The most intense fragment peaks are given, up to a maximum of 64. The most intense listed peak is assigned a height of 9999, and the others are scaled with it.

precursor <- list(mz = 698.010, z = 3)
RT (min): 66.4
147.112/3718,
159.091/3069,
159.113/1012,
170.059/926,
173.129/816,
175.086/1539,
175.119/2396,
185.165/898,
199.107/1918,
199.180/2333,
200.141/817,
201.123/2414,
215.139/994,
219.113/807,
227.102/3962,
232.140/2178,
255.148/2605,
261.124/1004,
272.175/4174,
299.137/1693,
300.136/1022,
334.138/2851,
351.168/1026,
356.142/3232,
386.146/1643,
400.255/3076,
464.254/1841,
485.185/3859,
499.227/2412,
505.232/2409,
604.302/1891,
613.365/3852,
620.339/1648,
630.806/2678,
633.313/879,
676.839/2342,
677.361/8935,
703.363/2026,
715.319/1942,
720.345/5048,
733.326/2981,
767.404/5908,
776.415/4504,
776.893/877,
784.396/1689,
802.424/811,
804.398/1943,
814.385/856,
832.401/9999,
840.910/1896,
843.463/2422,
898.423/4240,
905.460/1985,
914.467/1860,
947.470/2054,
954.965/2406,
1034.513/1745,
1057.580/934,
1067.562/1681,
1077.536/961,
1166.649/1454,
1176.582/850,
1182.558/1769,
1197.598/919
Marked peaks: 147.112 y1, 351.168 y3, 464.254 y4, 620.339 y6, 677.361 y7, 905.460 y9, 1034.513 y10, 630.806 y12 2+, 386.146 b3, 499.227 b4, 733.326 b6, 832.401 b7, 334.138 y3-NH3, 400.255 y4-CH4SO, 613.365 y7-CH4SO, 715.319 b6-H2O, 814.385 b7-H2O, 804.398 a7, 356.142 int(PEE), 485.185 int(PEEE)
Call: TM[Oxidation]HISFVPEEEVGGVLGM[Oxidation]K (99%)
Modifications: oxidation on M2 and oxidation on M18; Chemical formula: C91H146N22O30S2; Calculated monoisotopic mass: 2091.0017 Da; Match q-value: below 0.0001; From protein: N-acyl-aliphatic-L-amino acid amidohydrolase (A0A7M7R4K2); Species: Nasonia vitripennis; Neutral mass: 2091.008 Da

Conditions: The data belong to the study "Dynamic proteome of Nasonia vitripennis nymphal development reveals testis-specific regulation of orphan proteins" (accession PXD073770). Organism of origin: Nasonia vitripennis. Tissues crushed in liquid nitrogen, lysed in PBS with 0.1% SDS and protease inhibitors; 15 µg short-run SDS-PAGE, single band in-gel reduced, alkylated, trypsin-digested; label-free nanoLC-MS/MS on Q Exactive HF. Cleaved with trypsin. Instrument of acquisition: Q Exactive HF.